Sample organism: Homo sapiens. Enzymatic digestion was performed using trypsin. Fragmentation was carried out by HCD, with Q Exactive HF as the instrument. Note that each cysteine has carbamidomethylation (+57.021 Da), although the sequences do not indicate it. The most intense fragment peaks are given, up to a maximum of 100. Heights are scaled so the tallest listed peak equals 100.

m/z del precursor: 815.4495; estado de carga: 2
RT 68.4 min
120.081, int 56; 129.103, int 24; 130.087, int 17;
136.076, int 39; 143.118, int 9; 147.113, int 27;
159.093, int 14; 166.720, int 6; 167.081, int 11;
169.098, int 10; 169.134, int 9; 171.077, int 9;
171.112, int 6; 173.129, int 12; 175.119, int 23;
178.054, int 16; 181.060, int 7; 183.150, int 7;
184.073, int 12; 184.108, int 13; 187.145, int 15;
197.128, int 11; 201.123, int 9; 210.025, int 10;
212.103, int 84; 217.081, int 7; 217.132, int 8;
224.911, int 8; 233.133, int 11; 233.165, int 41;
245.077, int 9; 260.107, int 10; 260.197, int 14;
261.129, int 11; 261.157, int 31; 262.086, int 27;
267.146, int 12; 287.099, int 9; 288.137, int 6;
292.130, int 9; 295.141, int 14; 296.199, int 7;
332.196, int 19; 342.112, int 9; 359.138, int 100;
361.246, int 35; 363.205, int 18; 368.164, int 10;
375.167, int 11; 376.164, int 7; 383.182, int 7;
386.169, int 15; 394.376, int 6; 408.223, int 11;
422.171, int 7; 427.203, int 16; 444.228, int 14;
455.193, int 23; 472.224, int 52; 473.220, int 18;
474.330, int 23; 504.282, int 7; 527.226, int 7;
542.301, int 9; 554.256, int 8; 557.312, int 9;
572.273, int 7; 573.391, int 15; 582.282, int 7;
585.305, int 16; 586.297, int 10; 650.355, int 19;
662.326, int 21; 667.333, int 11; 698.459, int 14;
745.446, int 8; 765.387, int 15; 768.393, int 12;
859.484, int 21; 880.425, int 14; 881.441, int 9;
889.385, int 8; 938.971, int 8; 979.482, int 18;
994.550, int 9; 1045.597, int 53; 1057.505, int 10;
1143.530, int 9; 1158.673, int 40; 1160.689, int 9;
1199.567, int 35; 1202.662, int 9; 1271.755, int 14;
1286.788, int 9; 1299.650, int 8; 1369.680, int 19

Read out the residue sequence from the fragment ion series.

Converting the precursor at m/z 815.4495 (2+) to neutral mass gives 1628.884 Da.

y ladder from the C-terminus, baseline water + proton = 19.018:
y1 147.113: +128.095 = K
y2 260.197: +113.084 = L/I
y3 361.246: +101.049 = T
y4 474.330: +113.084 = L/I
y5 573.391: +99.061 = V
y7 745.446: +172.055 = a gap (could be D + G, in either order)
y8 859.484: +114.038 = N
y10 1045.597: +186.113 = a gap (could be S + V, in either order)
y11 1158.673: +113.076 = L/I
y12 1271.755: +113.082 = L/I
Last y -> MH+ (whole peptide): 358.14 = a gap (residues unknown)

From a start of one proton (1.007), the b ions read from the N-terminal end:
b2 212.103: +211.096 = a gap (could be N + P, in either order)
b3 359.138: +147.035 = M(+15.99)
b4 472.224: +113.086 = L/I
b5 585.305: +113.081 = L/I
b ion 1057.505: +472.200 = a gap (residues unknown)

Combined: [gap 211.096]M(+15.99)LL[gap 186.113]N[gap 172.055]VLTLK. These steps give only the mass of each gap. L stands for leucine or isoleucine, which have the same mass.

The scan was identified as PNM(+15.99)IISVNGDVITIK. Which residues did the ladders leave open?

PN accounts for the 211.096 gap (calc. 211.096).
SV accounts for the 186.113 gap (calc. 186.100).
GD accounts for the 172.055 gap (calc. 172.048).
The whole peptide comes to 1628.881 Da, against 1628.884 measured.

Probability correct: 0.99
Assignments: y1-H2O = 129.10; y1-NH3 = 130.09; y1 = 147.11; a2 = 184.11; b2 = 212.10; y2 = 260.20; internal NGD = 287.10; b3-CH4SO = 295.14; b3-NH3 = 342.11; b3 = 359.14; y3 = 361.25; internal NM(+15.99)I = 375.17; internal VNGD = 386.17; b4-CH4SO = 408.22; a4 = 444.23; b4-NH3 = 455.19; b4 = 472.22; y4 = 474.33; a5 = 557.31; y5 = 573.39; b5 = 585.31; y7 = 745.45; y8 = 859.48; y10 = 1045.60; b10 = 1057.51; y11 = 1158.67; y12 = 1271.76